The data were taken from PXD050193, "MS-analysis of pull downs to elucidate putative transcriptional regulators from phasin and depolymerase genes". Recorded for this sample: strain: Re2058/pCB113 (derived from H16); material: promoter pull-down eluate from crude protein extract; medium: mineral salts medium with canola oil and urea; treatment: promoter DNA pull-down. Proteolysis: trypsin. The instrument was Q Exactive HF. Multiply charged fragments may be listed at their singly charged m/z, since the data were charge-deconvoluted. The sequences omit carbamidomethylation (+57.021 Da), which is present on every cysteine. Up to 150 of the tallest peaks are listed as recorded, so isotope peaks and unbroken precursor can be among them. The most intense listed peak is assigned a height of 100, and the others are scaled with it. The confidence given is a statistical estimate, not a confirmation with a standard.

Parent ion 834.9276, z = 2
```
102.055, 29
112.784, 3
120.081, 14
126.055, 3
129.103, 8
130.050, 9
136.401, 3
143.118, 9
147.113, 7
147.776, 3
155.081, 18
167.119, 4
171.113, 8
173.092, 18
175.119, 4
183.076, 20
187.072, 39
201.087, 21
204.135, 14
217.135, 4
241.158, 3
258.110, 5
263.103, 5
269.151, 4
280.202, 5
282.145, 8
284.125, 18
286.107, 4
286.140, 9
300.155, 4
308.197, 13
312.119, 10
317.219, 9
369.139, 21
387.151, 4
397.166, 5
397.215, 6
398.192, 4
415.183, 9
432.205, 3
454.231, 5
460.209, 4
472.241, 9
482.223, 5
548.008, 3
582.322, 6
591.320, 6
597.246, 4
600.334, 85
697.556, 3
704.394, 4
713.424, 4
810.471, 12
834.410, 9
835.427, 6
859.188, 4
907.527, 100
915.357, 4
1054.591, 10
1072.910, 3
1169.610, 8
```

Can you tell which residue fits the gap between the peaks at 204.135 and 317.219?
Taking the difference yields 113.084, in agreement with leucine or isoleucine (L/I), residue mass 113.084.

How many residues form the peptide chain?
16 residues.

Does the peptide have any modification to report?
Negative.

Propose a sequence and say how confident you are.
EAEGLDFPPLPGELGK (0.99)

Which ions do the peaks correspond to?
102.055 a1, 120.081 imm. F, 129.103 y1-H2O, 143.118 int(GL-CO), 147.113 y1, 155.081 int(PG), 171.113 int(GL), 173.092 a2, 183.076 b2-H2O, 187.072 int(EG), 201.087 b2, 204.135 y2, 258.110 int(AEG), 263.103 int(DF), 282.145 int(EGL-H2O), 284.125 int(PGE), 286.140 int(GLD), 300.155 int(EGL), 308.197 int(PPL), 312.119 b3-H2O, 317.219 y3, 369.139 b4-H2O, 387.151 b4, 415.183 int(EGLD), 454.231 int(PGELG), 482.223 b5-H2O, 582.322 y6-H2O, 597.246 b6-H2O, 600.334 y6, 713.424 y7, 810.471 y8, 907.527 y9, 1054.591 y10, 1169.610 y11

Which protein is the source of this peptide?
Probable Fe(2+)-trafficking protein (H16_A2344, Q0K981), residues 13 to 28.